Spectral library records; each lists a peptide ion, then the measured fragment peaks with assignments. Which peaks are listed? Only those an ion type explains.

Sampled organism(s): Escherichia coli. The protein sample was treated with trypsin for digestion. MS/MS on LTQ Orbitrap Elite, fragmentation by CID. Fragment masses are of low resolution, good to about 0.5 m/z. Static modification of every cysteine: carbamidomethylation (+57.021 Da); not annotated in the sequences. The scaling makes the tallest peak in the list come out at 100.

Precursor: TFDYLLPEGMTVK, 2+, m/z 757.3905
347.27 = 10 y3
364.30 = 15 b3
478.20 = 8 y4
509.23 = 8 b4-H2O
535.35 = 22 y5
612.30 = 7 a5
622.17 = 47 b5-H2O
623.08 = 11 b5-H2O isotope
640.09 = 54 b5
646.18 = 7 y6-H2O
735.24 = 100 b6-H2O
736.24 = 14 b6-H2O isotope
874.32 = 91 y8
875.23 = 23 y8 isotope
987.39 = 22 y9
988.41 = 14 y9 isotope
1150.78 = 11 y10
1265.62 = 17 y11
Assignment confidence: 99%

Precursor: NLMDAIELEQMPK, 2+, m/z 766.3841
227.95 = 11 b2
244.06 = 33 y2
342.04 = 5 b3-NH3
359.09 = 14 b3
375.09 = 50 y3
457.13 = 5 b4-NH3
474.26 = 11 b4
503.22 = 26 y4
504.10 = 11 y4 isotope
527.22 = 10 b5-H2O
528.20 = 18 b5-NH3
545.03 = 22 b5
632.26 = 72 y5
641.21 = 25 b6-NH3
652.87 = 11 y11^2
658.26 = 42 b6
659.15 = 7 b6 isotope
745.35 = 29 y6
746.38 = 14 y6 isotope
757.35 = 7 precursor-H2O^2
770.23 = 6 b7-NH3
787.27 = 16 b7
788.41 = 8 b7 isotope
856.36 = 5 y7-H2O
874.37 = 100 y7
875.37 = 32 y7 isotope
883.30 = 17 b8-NH3
900.42 = 30 b8
901.33 = 9 b8 isotope
987.49 = 46 y8
988.43 = 14 y8 isotope
1029.44 = 20 b9
1030.41 = 10 b9 isotope
1058.46 = 18 y9
1157.58 = 39 b10
1173.49 = 43 y10
1174.51 = 34 y10 isotope
1304.56 = 35 y11
1305.75 = 20 y11 isotope
Assignment confidence: 99%

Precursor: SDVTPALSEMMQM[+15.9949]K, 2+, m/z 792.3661
301.96 = 5 b3
385.05 = 8 b4-H2O
403.00 = 27 b4
422.09 = 7 y3
553.09 = 13 y4 or b6-H2O
571.06 = 5 b6
591.11 = 27 y10^2
641.82 = 23 y11^2
684.16 = 27 b7 or y5
691.34 = 3 y12^2
743.19 = 5 a8
771.28 = 9 b8
783.22 = 16 precursor-H2O^2
813.09 = 12 y6
814.11 = 3 y6 isotope
882.06 = 4 y7-H2O
900.16 = 44 y7
901.11 = 15 y7 isotope
1013.22 = 16 y8
1031.40 = 6 b10
1162.25 = 11 b11
1181.31 = 100 y10
1182.29 = 33 y10 isotope
1282.34 = 9 y11
1283.53 = 5 y11 isotope
1290.33 = 3 b12
Assignment confidence: 98%